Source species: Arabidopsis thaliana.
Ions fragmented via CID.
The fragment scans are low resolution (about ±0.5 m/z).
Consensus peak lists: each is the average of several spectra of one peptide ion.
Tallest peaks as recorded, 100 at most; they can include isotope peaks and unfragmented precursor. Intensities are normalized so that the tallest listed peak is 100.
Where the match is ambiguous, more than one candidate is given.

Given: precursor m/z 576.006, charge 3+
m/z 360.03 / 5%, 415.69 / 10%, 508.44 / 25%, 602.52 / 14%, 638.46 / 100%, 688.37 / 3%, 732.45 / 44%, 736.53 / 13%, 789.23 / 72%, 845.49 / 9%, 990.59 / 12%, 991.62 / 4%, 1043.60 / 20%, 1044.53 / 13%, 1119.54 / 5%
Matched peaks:
736.53 → y4
602.52 → b3 +[+304.2054]-IAL
415.69 → b5 2+ +DL
990.59 → b6 +C[+57.0215]
1119.54 → b7 +E
638.46 → b9 2+ +GV
Proposed sequence: [+304.2054]-IALDLC[+57.0215]EGVK[+304.2054]
Match confidence: 90%
Other contenders: -
Modifications: an iTRAQ 8-plex tag on the N-terminus, carbamidomethylation on C6 and an iTRAQ 8-plex tag on K10 | Molecular formula: C62[13C]14H132N18[15N]2O22S | Protein match: L-ascorbate peroxidase 3 (APX3, Q42564) | Organism: Arabidopsis thaliana